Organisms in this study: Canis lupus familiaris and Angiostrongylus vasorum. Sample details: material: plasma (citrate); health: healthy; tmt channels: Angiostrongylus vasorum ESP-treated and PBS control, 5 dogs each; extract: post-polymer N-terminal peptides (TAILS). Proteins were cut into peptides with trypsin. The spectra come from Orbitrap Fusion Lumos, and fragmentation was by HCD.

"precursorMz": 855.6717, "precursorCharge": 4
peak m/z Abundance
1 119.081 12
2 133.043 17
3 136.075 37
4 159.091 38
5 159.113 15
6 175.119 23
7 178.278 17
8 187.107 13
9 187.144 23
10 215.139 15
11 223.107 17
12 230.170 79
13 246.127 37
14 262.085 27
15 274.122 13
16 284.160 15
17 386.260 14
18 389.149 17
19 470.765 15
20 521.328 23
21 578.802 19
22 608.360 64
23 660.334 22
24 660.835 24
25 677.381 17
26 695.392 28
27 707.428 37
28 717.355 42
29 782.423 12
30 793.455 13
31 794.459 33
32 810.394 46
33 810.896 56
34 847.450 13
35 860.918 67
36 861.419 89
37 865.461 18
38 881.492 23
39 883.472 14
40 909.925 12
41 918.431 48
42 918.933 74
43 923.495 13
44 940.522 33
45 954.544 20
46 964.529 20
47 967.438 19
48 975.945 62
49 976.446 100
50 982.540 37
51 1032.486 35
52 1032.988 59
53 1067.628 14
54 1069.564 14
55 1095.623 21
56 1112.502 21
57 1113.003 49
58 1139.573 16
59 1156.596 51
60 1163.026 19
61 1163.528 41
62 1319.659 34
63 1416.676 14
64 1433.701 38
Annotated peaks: 976.446: y13++ iso1; 861.419: y11++ iso1; 230.170: whole tag; 918.933: y12++ iso1; 860.918: y11++; 608.360: internal-SYK(tmt); 975.945: y13++; 1032.988: y14++ iso1; 810.896: y10++ iso1; 1156.596: y7; 1113.003: y15++ iso1; 918.431: y12++; 810.394: y10++; 717.355: y9++; 1163.528: y16++ iso1; 1433.701: y9; 159.091: imm. W; 707.428: b4; 982.540: b7; 246.127: internal-C(cam)L-CO; 136.075: imm. Y; 1032.486: y14++; 1319.659: y8; 794.459: b5; 940.522: y5; 695.392: internal-SYK(tmt)S; 262.085: internal-TC(cam); 660.835: y8++ iso1; 175.119: y1; 881.492: b6; 521.328: internal-YK(tmt); 187.144: internal-TL-CO; 660.334: y8++; 1112.502: y15++; 1095.623: b8; 954.544: a7; 964.529: b7-H2O; 1163.026: y16++; 967.438: y13-NH3++; 578.802: y7++; 389.149: internal-C(cam)LD; 133.043: imm. C(cam); 1139.573: y7-NH3; 215.139: internal-TL; 470.765: y5++; 159.113: a2; 1416.676: y9-NH3; 1069.564: y6; 1067.628: a8; 923.495: y5-NH3; 274.122: internal-C(cam)L; 187.107: b2; 793.455: y4; 909.925: y12-NH3++
Matches:
1) VSYK(tmt)SSTLTC(cam)LDDTWNYSEFC(cam)TK(tmt)R [very high]
Modified residues: a TMT 6/10/11-plex tag on K4, carbamidomethylation on C10, carbamidomethylation on C21 and a TMT 6/10/11-plex tag on K23
Share of listed intensity explained: 92%
From protein: Complement component 4 binding protein alpha (LOC100855476, A0A8C0YYV5)
Precursor neutral mass: 3418.658 Da
Residues the ladder does not order: V1-S2, Y3-K4, C21-K23